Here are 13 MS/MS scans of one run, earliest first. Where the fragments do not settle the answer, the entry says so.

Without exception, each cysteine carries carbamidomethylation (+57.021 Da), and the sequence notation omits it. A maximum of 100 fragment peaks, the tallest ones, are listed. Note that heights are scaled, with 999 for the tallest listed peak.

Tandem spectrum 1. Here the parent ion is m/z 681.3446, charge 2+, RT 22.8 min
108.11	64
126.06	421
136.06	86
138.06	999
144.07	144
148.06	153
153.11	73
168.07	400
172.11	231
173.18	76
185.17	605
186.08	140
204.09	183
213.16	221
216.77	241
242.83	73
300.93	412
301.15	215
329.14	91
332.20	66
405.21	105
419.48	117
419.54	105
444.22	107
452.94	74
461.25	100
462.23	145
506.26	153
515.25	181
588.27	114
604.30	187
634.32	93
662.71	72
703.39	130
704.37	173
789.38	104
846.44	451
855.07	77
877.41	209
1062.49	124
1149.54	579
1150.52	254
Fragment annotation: 185.17 is a2, 213.16 is b2, 405.21 is y3, 506.26 is y4, 634.32 is y5, 877.41 is y7, 1062.49 is y9, 1149.54 is y10
Peptide: IVSGQNEQTTER (highly likely, 95%)
PTMs: none; Intensity explained: 24%; Protein's organism: Brochothrix thermosphacta; Observed mass: 1360.675 Da

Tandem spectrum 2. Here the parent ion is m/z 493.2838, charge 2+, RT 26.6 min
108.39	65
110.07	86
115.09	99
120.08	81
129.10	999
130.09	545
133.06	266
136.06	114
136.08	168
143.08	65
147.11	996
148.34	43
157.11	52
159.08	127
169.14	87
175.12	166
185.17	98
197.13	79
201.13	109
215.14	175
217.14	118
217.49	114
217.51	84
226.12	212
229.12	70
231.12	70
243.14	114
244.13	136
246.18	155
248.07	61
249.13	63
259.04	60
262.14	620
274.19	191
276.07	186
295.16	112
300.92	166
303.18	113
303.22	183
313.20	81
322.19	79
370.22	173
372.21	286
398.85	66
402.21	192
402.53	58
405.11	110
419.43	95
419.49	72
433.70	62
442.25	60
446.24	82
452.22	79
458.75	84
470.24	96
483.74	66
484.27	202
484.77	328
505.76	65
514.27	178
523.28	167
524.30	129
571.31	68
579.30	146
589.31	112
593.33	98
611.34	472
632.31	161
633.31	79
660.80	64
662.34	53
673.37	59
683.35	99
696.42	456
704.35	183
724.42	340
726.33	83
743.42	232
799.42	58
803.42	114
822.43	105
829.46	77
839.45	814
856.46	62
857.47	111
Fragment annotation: 129.10 is y1-H2O, 130.09 is y1-NH3, 147.11 is y1, 244.13 is y2-H2O, 262.14 is y2, 313.20 is b3, 370.22 is b4, 484.27 is precursor-H2O(2+), 484.77 is precursor-NH3(2+), 524.30 is b6, 593.33 is b7-H2O, 611.34 is b7, 673.37 is y7, 696.42 is a8, 724.42 is b8, 822.43 is b9-NH3, 829.46 is y9, 839.45 is b9
Peptide: RGVGPGSLDK (highly likely, 90%)
PTMs: none; Intensity explained: 47%; Protein's organism: Brochothrix thermosphacta; Observed mass: 984.553 Da

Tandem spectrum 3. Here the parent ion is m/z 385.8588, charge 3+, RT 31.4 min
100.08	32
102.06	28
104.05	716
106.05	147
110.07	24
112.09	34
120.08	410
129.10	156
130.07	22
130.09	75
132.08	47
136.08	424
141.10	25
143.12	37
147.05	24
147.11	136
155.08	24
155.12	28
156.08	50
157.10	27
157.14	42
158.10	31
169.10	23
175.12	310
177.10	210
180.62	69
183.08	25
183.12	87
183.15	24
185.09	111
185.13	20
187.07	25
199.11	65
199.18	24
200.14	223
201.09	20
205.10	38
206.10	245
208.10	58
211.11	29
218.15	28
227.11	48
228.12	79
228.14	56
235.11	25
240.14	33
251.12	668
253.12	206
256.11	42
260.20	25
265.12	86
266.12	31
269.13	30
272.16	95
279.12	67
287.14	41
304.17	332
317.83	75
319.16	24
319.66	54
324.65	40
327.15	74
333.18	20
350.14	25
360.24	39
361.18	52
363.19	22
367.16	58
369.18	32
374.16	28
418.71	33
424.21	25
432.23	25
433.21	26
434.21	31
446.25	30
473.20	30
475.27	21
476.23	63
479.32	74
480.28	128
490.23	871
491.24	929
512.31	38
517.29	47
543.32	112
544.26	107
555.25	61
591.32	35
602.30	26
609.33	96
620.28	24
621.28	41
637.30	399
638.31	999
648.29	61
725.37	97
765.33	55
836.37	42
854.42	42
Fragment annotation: 102.06 is Imm-E, 112.09 is Imm-R-NH3, 120.08 is Imm-F, 136.08 is Imm-Y, 158.10 is y1-NH3, 175.12 is y1, 177.10 is a2, 180.62 is y3(2+), 205.10 is b2, 317.83 is y8(3+), 360.24 is y3, 363.19 is y6(2+), 418.71 is y7-H2O(2+), 475.27 is y4, 476.23 is y8(2+), 725.37 is y6, 854.42 is y7
Peptide: GFPESYDGKR (more likely than not, 65%)
Observed mass: 1154.555 Da

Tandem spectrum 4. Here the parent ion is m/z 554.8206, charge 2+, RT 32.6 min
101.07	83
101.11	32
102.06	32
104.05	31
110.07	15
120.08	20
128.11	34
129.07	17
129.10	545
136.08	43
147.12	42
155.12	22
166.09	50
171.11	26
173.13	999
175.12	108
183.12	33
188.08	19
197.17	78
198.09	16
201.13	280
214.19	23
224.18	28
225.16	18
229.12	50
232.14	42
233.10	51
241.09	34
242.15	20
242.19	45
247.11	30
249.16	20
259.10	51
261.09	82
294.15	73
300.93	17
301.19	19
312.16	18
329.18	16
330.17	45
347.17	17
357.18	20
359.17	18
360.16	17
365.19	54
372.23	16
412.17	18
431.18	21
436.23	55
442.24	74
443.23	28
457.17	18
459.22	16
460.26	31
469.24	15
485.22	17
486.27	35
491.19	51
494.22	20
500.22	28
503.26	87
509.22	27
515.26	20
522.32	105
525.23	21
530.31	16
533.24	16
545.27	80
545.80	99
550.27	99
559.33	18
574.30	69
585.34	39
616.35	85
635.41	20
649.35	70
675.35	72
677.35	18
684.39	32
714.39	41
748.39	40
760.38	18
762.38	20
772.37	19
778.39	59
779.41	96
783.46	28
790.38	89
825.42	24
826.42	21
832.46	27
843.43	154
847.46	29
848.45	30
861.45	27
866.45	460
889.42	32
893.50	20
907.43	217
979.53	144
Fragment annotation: nothing assigned
Peptide: no confident match
Observed mass: 1107.627 Da

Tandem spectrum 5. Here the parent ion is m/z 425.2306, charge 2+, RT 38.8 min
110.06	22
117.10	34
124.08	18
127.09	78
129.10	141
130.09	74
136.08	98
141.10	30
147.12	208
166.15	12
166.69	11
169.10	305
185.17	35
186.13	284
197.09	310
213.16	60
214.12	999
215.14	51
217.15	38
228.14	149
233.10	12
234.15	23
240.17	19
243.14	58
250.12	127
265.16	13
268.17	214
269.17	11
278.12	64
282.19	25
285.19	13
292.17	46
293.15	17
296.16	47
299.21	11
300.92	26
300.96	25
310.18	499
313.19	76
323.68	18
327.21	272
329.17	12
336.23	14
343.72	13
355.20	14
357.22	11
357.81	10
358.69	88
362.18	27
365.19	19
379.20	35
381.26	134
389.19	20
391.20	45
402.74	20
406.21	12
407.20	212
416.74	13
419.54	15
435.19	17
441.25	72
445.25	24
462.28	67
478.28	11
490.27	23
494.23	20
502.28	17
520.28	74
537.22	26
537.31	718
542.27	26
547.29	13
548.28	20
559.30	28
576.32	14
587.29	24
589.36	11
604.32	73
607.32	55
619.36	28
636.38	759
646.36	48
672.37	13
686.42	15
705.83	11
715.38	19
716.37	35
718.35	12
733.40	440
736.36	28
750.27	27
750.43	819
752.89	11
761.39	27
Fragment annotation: 129.10 is y1-H2O, 130.09 is y1-NH3, 147.12 is y1, 215.14 is a2, 234.15 is y2, 243.14 is b2, 365.19 is y3, 494.23 is y4, 607.32 is y5, 718.35 is y6-H2O, 736.36 is y6
Peptide: LEIEMSK (more likely than not, 70%) / IEEVMTK (less likely, 20%)
Different peptides fit this precursor.
Observed mass: 848.447 Da

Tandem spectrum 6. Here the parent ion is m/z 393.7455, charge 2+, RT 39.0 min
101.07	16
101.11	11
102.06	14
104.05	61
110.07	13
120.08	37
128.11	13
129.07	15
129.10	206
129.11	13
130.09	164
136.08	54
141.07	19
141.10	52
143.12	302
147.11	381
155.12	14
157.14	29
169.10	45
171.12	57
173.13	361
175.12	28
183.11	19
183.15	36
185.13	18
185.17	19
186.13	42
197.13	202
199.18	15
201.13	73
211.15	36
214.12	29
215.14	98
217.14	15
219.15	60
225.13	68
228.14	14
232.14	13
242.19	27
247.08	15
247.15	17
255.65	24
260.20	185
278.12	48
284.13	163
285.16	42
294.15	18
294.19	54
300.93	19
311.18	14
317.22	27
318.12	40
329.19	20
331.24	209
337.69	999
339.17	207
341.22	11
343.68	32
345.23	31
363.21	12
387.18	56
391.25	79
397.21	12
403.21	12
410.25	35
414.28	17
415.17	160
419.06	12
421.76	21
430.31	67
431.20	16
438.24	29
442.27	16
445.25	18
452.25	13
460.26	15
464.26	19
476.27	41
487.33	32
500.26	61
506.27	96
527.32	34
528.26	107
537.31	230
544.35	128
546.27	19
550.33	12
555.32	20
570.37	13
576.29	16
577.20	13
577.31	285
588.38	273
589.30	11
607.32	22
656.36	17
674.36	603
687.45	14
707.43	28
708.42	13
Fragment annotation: 101.11 is Imm-K, 102.06 is a1, 129.10 is y1-H2O, 130.09 is y1-NH3, 147.11 is y1, 215.14 is a2, 225.13 is b2-H2O, 242.19 is y2-H2O, 260.20 is y2, 285.16 is internal-NVA, 329.19 is a3, 331.24 is y3, 339.17 is b3-H2O, 430.31 is y4, 438.24 is b4-H2O, 527.32 is y5-NH3, 544.35 is y5
Peptide: ELNVALK (highly likely, 90%)
PTMs: none; Intensity explained: 25%; Observed mass: 785.476 Da
Likely interfering peptide: IPADMLK (2+), giving 211.15 is b2, 391.25 is y3, 397.21 is b4, 506.27 is y4, 528.26 is b5, 577.31 is y5, 674.36 is y6

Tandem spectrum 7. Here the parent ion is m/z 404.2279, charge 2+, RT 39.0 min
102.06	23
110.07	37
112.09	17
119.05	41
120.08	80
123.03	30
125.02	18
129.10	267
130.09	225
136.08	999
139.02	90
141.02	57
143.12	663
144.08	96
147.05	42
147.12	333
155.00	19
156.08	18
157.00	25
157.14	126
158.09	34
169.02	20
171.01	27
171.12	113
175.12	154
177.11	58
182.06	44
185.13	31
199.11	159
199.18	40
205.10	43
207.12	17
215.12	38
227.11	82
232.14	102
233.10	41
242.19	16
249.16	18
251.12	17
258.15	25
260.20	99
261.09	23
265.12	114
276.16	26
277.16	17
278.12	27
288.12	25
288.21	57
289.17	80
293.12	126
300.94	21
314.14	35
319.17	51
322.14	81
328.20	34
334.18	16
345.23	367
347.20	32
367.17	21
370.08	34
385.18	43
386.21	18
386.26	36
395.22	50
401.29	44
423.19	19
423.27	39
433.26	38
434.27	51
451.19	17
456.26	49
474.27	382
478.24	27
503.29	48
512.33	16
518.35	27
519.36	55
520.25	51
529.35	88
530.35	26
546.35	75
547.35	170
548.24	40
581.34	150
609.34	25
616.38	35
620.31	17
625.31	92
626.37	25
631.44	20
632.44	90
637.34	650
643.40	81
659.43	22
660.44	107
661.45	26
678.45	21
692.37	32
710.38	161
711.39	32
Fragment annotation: 102.06 is Imm-E, 112.09 is Imm-R-NH3, 136.08 is Imm-Y, 143.12 is a2, 158.09 is y1-NH3, 171.12 is b2, 175.12 is y1, 215.12 is y2-NH3, 232.14 is y2, 249.16 is internal-LY-CO, 265.12 is internal-YE-CO, 277.16 is internal-LY, 293.12 is internal-YE, 319.17 is y5(2+), 328.20 is y3-NH3, 334.18 is b3, 345.23 is y3, 395.22 is precursor-H2O(2+), 456.26 is y4-H2O, 474.27 is y4, 620.31 is y5-NH3, 637.34 is y5
Peptide: GLYEIGR (more likely than not, 75%)
Observed mass: 806.441 Da

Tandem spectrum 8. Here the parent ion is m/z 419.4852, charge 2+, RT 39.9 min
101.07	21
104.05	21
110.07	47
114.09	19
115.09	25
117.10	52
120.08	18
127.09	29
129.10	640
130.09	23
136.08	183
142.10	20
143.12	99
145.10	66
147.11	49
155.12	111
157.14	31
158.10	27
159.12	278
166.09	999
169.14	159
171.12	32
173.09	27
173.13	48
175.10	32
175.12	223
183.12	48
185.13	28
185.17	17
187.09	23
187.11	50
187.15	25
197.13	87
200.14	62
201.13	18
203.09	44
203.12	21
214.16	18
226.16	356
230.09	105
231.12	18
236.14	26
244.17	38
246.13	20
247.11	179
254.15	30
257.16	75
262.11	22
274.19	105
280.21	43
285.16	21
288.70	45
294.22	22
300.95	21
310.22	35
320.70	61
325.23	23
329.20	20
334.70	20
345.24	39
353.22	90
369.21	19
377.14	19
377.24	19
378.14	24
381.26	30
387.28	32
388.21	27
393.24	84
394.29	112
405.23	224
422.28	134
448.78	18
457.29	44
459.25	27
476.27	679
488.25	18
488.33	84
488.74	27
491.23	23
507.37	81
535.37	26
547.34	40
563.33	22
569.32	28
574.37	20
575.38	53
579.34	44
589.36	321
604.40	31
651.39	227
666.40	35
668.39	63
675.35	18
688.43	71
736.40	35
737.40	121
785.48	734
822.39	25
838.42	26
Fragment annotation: nothing assigned
Peptide: not identified
Observed mass: 836.956 Da

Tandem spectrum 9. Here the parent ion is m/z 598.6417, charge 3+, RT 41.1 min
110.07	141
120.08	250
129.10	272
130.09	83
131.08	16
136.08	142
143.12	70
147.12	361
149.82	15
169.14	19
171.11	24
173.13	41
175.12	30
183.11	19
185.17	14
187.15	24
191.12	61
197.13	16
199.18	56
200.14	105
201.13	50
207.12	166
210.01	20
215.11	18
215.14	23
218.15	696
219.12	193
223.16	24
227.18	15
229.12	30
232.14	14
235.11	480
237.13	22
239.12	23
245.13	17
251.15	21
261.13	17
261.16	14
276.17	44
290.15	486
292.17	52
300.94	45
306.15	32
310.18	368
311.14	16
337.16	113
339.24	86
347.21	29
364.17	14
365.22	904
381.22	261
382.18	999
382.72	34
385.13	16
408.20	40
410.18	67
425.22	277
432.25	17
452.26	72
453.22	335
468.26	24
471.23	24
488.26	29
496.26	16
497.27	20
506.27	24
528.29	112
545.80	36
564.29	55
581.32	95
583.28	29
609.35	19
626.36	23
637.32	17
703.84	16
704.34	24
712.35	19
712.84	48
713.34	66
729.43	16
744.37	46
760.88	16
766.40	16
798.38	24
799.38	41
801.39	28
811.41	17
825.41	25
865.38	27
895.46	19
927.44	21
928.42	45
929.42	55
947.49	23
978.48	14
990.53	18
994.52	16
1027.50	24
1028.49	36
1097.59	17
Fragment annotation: nothing assigned
Peptide: unidentified
Observed mass: 1792.903 Da

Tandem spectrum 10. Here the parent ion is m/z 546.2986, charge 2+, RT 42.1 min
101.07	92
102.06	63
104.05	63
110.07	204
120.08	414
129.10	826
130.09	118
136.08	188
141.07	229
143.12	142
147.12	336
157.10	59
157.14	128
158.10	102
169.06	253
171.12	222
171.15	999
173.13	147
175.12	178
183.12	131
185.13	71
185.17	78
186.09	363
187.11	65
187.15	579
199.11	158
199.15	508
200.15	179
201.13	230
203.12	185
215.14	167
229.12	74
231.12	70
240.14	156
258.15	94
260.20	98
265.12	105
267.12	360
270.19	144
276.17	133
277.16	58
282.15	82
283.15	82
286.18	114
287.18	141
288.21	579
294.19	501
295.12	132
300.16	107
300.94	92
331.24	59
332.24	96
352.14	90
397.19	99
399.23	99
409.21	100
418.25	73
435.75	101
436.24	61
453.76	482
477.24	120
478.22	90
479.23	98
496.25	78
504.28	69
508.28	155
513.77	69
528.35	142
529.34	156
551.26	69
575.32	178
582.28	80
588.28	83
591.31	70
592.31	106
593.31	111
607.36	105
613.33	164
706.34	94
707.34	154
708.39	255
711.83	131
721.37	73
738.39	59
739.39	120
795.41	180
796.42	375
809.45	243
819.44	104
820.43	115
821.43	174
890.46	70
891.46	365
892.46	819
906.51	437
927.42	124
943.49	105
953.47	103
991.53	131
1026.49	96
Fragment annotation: nothing assigned
Peptide: not identified
Observed mass: 1090.583 Da

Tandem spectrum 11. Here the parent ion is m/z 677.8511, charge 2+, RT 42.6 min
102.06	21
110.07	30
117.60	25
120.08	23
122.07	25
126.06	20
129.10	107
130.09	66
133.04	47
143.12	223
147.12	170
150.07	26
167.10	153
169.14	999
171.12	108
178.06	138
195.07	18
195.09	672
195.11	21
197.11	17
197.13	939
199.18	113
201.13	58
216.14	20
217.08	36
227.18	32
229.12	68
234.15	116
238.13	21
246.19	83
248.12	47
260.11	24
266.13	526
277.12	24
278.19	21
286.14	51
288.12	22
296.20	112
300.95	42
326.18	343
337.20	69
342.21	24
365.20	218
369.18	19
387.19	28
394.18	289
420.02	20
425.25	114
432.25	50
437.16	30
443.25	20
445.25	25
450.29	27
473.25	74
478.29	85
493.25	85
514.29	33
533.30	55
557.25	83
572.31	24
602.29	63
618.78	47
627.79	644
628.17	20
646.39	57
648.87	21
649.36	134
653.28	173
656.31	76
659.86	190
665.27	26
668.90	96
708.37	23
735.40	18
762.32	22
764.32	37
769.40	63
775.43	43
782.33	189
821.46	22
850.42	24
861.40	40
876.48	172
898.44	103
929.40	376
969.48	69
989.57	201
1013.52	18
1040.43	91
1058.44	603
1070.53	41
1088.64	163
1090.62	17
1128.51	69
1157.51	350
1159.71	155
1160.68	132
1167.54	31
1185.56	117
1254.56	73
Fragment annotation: 102.06 is Imm-E, 129.10 is y1-H2O, 130.09 is y1-NH3, 147.12 is y1, 199.18 is a2, 227.18 is b2, 342.21 is b3, 602.29 is b5-H2O, 735.40 is y7, 850.42 is y8, 861.40 is b8-H2O, 1128.51 is y10
Peptide: LLDYDTSASIEK (less likely, 30%)
Observed mass: 1353.688 Da
Likely interfering peptide: VPVEFECVCSK (2+), giving 197.13 is b2, 234.15 is y2, 296.20 is b3, 394.18 is y3, 425.25 is b4, 493.25 is y4, 572.31 is b5, 653.28 is y5, 782.33 is y6, 929.40 is y7, 1058.44 is y8, 1157.51 is y9, 1254.56 is y10

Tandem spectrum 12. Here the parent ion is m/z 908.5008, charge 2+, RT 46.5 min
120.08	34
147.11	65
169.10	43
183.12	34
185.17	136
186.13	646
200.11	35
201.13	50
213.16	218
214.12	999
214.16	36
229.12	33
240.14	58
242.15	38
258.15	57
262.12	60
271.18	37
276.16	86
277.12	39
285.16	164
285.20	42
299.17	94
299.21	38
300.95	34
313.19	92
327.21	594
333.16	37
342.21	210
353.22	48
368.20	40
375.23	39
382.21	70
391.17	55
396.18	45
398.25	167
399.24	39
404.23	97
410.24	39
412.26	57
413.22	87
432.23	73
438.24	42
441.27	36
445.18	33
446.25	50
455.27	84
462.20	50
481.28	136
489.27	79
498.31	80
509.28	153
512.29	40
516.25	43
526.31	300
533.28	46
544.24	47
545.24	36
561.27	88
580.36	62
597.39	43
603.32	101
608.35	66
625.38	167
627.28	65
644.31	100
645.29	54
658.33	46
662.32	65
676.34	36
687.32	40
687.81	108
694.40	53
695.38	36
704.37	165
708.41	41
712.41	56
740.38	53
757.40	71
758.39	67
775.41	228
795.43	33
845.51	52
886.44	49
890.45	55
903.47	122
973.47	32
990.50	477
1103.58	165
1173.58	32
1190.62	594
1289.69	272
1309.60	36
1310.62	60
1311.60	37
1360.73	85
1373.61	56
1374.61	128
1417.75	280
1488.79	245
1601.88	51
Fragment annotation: nothing assigned
Peptide: no confident match
Observed mass: 1814.987 Da

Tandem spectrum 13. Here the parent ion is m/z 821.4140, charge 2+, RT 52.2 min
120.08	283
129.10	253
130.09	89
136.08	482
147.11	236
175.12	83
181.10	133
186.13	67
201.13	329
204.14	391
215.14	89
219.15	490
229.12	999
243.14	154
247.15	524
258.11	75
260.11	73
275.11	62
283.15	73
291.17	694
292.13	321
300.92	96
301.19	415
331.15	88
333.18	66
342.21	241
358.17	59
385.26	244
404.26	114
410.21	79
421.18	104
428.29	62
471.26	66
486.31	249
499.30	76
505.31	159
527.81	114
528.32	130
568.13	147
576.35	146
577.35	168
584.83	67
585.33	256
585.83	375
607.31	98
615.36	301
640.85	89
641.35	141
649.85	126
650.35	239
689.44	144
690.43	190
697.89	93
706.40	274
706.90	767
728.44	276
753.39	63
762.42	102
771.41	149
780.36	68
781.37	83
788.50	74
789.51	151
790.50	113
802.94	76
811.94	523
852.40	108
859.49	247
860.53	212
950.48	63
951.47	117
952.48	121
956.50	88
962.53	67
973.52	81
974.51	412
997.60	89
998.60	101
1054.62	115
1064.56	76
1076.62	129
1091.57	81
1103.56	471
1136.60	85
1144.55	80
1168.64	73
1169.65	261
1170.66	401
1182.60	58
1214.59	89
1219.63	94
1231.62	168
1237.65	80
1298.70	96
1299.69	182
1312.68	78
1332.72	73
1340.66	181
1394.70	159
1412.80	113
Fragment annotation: nothing assigned
Peptide: unknown
Observed mass: 1640.813 Da

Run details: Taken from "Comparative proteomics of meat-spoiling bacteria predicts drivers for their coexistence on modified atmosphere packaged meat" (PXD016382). Recorded for this sample: material: bacterial cells; medium: meat simulation medium; time: exponential growth phase. The enzyme used for digestion was trypsin. These are HCD spectra acquired on Q Exactive HF-X.